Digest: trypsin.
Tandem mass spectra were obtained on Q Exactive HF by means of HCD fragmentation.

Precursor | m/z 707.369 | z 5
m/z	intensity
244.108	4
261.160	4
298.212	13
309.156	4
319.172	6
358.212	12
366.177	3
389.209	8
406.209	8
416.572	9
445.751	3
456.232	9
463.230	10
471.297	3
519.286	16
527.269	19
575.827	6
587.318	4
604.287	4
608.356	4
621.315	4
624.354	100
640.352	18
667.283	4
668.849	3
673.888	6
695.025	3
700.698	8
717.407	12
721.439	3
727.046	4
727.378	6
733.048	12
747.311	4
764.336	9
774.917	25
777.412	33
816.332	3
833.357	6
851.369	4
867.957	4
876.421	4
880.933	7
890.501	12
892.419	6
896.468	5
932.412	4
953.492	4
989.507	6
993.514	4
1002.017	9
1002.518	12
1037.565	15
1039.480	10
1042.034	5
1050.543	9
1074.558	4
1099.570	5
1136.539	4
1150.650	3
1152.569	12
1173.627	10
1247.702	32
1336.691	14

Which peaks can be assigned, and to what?
y_3 +GSR at 319.172, y_4 +H at 456.232, y_5 +A at 527.269, y_6 +L at 640.352, y_7 +H at 777.412, y_7++ at 389.209, y_8 +I at 890.501, y_8++ at 445.751, y_9 +F at 1037.565, y_9++ at 519.286, y_10 +I at 1150.650, y_10++ at 575.827, y_11 +P at 1247.702, y_11++ at 624.354, y_11+++ at 416.572, y_12++ +V at 673.888, y_13++ +S at 717.407, y_14++ +D at 774.917, y_15++ +W at 867.957, y_16++ +G at 896.468, y_17++ +N at 953.492, y_18++ +P at 1002.017, y_19++ +P at 1050.543, y_19+++ at 700.698, y_20+++ +P at 733.048, b_3 +ALL at 298.212, b_10 at 1074.558, b_11 +V at 1173.627, b_11++ at 587.318, b_12 +Y at 1336.691, b_12++ at 668.849, y_19-NH3++ at 1042.034, internal GW at 244.108, internal LF at 261.160, internal PPN at 309.156, internal PIF at 358.212, internal PPNG at 366.177, internal PPPN at 406.209, internal PPPNG at 463.230, internal PIFI at 471.297, internal PIFIH at 608.356, internal PPNGWD at 667.283, internal PIFIHL at 721.439, y_18++ 13C at 1002.518

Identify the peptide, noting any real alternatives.
1) ALLFDNNTGKVYPPPNGWDSVPIFIHLAHGSR | confident, 99%

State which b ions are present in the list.
b3, b10, b11 and b12.